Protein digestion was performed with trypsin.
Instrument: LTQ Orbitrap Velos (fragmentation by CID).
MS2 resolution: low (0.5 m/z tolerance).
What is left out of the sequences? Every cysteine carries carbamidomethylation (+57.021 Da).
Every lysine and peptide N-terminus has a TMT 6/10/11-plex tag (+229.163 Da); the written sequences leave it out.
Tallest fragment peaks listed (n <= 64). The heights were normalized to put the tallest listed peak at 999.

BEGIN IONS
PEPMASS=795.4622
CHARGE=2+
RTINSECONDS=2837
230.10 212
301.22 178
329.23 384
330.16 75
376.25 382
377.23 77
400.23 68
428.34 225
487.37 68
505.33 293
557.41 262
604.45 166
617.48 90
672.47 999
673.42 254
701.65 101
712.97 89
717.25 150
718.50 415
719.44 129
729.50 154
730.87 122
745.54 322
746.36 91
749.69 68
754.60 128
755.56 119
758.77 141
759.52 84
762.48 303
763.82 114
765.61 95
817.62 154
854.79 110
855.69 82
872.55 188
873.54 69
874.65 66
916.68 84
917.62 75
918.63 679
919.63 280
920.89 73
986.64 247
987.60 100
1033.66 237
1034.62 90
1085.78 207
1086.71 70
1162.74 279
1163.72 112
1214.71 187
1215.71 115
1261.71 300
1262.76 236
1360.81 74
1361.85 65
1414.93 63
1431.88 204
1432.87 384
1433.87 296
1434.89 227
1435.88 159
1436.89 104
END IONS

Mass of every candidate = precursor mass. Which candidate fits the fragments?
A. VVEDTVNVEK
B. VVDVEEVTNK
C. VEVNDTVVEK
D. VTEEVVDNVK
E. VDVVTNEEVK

A
Matched ions (b and y): 17 for A, 6 for B, 11 for C, 4 for D and 6 for E.

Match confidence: 99%
Assignments: 301.22 = a1, 329.23 = b1, 376.25 = y1, 377.23 = y1 iso1, 428.34 = b2, 487.37 = y2-18, 505.33 = y2, 557.41 = b3, 604.45 = y3, 672.47 = b4, 673.42 = b4 iso1, 718.50 = y4, 719.44 = y4 iso1, 745.54 = a5, 817.62 = y5, 872.55 = b6, 873.54 = b6 iso1, 918.63 = y6, 919.63 = y6 iso1, 986.64 = b7, 987.60 = b7 iso1, 1033.66 = y7, 1034.62 = y7 iso1, 1085.78 = b8, 1086.71 = b8 iso1, 1162.74 = y8, 1163.72 = y8 iso1, 1214.71 = b9, 1215.71 = b9 iso1, 1261.71 = y9, 1262.76 = y9 iso1